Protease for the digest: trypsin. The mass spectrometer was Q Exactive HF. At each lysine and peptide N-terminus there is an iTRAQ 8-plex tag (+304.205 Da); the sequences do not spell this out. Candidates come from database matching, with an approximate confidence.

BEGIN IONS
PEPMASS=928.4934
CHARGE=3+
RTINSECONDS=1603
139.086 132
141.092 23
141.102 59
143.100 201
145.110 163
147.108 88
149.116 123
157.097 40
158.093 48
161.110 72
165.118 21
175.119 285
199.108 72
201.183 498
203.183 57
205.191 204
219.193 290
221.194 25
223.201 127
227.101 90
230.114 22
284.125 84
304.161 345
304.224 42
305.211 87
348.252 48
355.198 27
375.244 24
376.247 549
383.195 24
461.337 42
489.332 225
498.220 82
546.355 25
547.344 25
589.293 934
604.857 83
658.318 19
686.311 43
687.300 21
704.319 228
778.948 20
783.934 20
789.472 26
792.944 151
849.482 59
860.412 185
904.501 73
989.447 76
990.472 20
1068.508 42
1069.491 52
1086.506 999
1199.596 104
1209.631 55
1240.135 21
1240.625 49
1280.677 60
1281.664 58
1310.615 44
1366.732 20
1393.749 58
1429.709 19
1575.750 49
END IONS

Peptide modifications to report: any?
Yes, as follows: deamidation on N15.

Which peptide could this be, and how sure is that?
AIGKDDFTQIPEGVN[Deamidated]GVEER (prob. 0.99)

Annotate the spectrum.
175.119 (y1 +R); 304.161 (y2 +E); 589.293 (y5 +GVE); 704.319 (y6 +N[Deamidated]); 860.412 (y8 +GV); 989.447 (y9 +E); 1086.506 (y10 +P); 1199.596 (y11 +I); 1575.750 (y14 +FTQ); 376.247 (b1 +A); 489.332 (b2 +I); 546.355 (b3 +G); 547.344 (b5++ +KD); 604.857 (b6++ +D); 792.944 (b9++ +FTQ); 849.482 (b10++ +I); 158.093 (y1-NH3); 686.311 (y6-H2O); 687.300 (y6-NH3); 1310.615 (y12-NH3); 783.934 (b9-H2O++); 348.252 (a1); 461.337 (a2); 157.097 (internal-GV); 199.108 (internal-PE-CO); 227.101 (internal-PE); 230.114 (internal-TQ); 284.125 (internal-PEG); 383.195 (internal-PEGV); 498.220 (internal-PEGVN[Deamidated]); 305.211 (tag ion)

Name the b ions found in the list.
b1, b2, b3, b5, b6, b9 and b10.

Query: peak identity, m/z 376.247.
m/z 376.247 represents b1, namely the first residue (A), charge 1+.

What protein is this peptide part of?
Dihydropyrimidinase like 3 (A0A3Q1GHY4), residues 342 to 361.